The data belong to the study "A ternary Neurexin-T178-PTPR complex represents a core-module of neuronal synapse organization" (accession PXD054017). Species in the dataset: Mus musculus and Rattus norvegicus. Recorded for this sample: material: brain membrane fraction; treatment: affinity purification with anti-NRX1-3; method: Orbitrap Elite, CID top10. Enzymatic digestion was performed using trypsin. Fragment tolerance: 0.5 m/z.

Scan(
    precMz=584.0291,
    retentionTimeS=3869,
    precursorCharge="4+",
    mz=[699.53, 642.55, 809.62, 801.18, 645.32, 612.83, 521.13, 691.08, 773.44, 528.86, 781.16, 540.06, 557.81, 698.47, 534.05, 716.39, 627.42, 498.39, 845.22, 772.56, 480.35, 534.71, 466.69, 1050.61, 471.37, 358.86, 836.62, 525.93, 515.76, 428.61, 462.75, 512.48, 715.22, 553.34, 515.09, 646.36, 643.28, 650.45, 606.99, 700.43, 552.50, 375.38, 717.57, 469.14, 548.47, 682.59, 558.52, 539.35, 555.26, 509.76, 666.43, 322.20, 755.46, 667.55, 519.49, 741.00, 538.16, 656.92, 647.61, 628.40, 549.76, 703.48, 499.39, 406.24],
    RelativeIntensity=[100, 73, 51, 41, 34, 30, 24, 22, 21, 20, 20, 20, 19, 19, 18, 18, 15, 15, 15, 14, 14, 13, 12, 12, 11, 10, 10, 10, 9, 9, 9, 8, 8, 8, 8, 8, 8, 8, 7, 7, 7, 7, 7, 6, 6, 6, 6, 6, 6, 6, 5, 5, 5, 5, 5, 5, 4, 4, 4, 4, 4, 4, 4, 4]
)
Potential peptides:
  GPETLFAGYNLNDNEWHTVR - 99%
Theoretical neutral mass: 2332.0873 Da
Precursor error: +0.0 ppm
Share of listed intensity explained: 65%
Backbone bonds with an ion: 11 of 19
Order not shown by the fragments: G1-L5, L11-N12, N14-E15, T18-R20
Fragment matches: 358.86 -> b7++ | 375.38 -> y3 | 466.69 -> y11+++ | 471.37 -> y7++ | 480.35 -> b5-H2O | 498.39 -> b5 | 499.39 -> b5 isotope | 512.48 -> y4 | 521.13 -> y12+++ | 525.93 -> b10++ | 528.86 -> y8++ | 540.06 -> y13+++ | 612.83 -> y15+++ | 627.42 -> b6-H2O | 628.40 -> b6-H2O isotope | 642.55 -> y10++ | 645.32 -> b6 | 646.36 -> b6 isotope | 698.47 -> y5 | 699.53 -> y11++ | 716.39 -> b7 | 717.57 -> b7 isotope | 755.46 -> b8-H2O | 773.44 -> b8 | 781.16 -> y12++ | 809.62 -> y13++ | 845.22 -> y14++ | 1050.61 -> b10